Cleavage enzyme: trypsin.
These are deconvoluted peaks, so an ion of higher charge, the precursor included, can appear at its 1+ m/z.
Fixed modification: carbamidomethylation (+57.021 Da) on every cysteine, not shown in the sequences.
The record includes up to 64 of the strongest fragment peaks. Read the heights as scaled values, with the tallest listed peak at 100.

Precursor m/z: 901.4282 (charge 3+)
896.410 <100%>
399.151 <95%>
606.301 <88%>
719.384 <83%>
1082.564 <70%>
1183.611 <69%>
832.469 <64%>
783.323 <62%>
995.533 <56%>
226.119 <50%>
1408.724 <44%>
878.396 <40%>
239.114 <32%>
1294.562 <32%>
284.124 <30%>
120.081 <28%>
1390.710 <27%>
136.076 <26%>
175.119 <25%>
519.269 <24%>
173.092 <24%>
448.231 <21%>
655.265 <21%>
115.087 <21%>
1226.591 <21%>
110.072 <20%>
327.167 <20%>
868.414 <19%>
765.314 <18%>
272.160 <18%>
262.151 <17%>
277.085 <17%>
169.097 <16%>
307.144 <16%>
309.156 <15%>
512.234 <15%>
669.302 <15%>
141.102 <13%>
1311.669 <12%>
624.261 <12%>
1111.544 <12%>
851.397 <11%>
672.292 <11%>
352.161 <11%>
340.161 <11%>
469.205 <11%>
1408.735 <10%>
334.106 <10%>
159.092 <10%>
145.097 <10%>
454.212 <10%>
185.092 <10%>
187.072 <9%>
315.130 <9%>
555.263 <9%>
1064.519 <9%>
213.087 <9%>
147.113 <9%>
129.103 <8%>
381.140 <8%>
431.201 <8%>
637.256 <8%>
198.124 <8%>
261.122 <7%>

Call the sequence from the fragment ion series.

The 3+ precursor at m/z 901.4282 corresponds to a neutral mass of 2701.263 Da.

With water plus a proton (19.018) as the starting point, the y ladder from the C-terminus reads:
y1 175.119: +156.101 = R
y2 262.151: +87.032 = S
y3 448.231: +186.080 = W
y4 519.269: +71.038 = A
y5 606.301: +87.032 = S
y6 719.384: +113.083 = L/I
y7 832.469: +113.085 = L/I
y8 995.533: +163.064 = Y
y9 1082.564: +87.031 = S
y10 1183.611: +101.047 = T
y11 1311.669: +128.058 = Q
y12 1408.724: +97.055 = P
Last y ion to whole peptide (MH+): 1293.55 = a gap, left open

b-ion series, N-terminus onward, starting at 1.007 (a proton):
b2 239.114: +238.107 = a gap, perhaps H + T
b3 340.161: +101.047 = T
b4 469.205: +129.044 = E
b? 655.265: +186.060 = a gap, perhaps W, or A + D, or E + G
b? 783.323: +128.058 = Q
b? 896.410: +113.087 = L/I
b? 1294.562: +398.152 = a gap, left open

Sequence with mass gaps: [238.107 Da]TE[186.060 Da]QL[398.152 Da]PQTSYLLSAWSR. L stands for leucine or isoleucine, which have the same mass.

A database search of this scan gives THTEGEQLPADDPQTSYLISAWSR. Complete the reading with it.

TH accounts for the 238.107 gap (calc. 238.107).
GE accounts for the 186.060 gap (calc. 186.064).
PADD accounts for the 398.152 gap (calc. 398.144).
Calculated mass 2701.262 Da; observed 2701.263 Da.

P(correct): 99%
Labelled peaks: 110.072 imm. H | 136.076 imm. Y | 141.102 internal PA-CO | 159.092 imm. W | 169.097 internal PA | 175.119 y1 | 185.092 internal DP-CO | 187.072 internal EG | 198.124 internal PQ-CO | 213.087 internal DP | 226.119 internal PQ | 239.114 b2 | 262.151 y2 | 272.160 internal ISA | 284.124 internal PAD | 309.156 internal PQT-H2O | 315.130 internal GEQ | 327.167 internal PQT | 340.161 b3 | 399.151 internal PADD | 431.201 y3-NH3 | 448.231 y3 | 469.205 b4 | 519.269 y4 | 606.301 y5 | 624.261 internal PADDPQ | 637.256 b6-H2O | 655.265 b6 | 719.384 y6 | 765.314 b7-H2O | 783.323 b7 | 832.469 y7 | 868.414 a8 | 878.396 b8-H2O | 896.410 b8 | 995.533 y8 | 1082.564 y9 | 1183.611 y10 | 1294.562 b12 | 1311.669 y11 | 1390.710 y12-H2O | 1408.724 y12